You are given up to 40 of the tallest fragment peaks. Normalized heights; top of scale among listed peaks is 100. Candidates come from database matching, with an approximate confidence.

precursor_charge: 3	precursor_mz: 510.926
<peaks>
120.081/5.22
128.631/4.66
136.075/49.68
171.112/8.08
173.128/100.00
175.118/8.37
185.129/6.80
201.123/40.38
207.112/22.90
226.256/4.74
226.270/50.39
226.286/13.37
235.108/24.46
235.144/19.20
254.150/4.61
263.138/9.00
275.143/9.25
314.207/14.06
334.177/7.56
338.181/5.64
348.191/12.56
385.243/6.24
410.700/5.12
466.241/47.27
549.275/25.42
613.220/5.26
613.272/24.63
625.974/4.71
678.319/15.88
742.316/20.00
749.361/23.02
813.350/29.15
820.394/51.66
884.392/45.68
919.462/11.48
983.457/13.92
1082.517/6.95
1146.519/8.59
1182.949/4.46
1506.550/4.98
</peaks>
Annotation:
175.118: y1
338.181: y2
466.241: y4
613.272: y5
742.316: y6
813.350: y7
884.392: y8
983.457: y9
1146.519: y10
201.123: b2
314.207: b3
385.243: b4
549.275: y5-CH4SO
678.319: y6-CH4SO
820.394: y8-CH4SO
919.462: y9-CH4SO
1082.517: y10-CH4SO
173.128: a2
171.112: int VA
185.129: int IA
207.112: int AY-CO
235.108: int AY
235.144: int YV-CO
263.138: int YV
334.177: int AYV
348.191: int IAY
136.075: imm Y
Putative peptide: SLIAYVAAEM[Oxidation]GAYR (0.99)
PTMs: oxidation on M10 | Elemental formula: C68H107N17O21S | Calculated mass: 1529.7548 Da | Share of listed intensity explained: 82% | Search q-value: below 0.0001 | From protein: isoleucine--tRNA ligase (CHLRE_16g651750v5, A8J9F3) | Measured neutral mass: 1529.756 Da | Residues whose order the peaks leave open: S1-L2, G11-A12

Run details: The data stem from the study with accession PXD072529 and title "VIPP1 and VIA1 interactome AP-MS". Organisms in this study: Synechocystis sp. PCC 6803 and Chlamydomonas reinhardtii. Recorded for this sample: extract: co-immunoprecipitation eluate, in-gel trypsin digest. The enzyme used for digestion was trypsin. MS/MS fragmentation: HCD.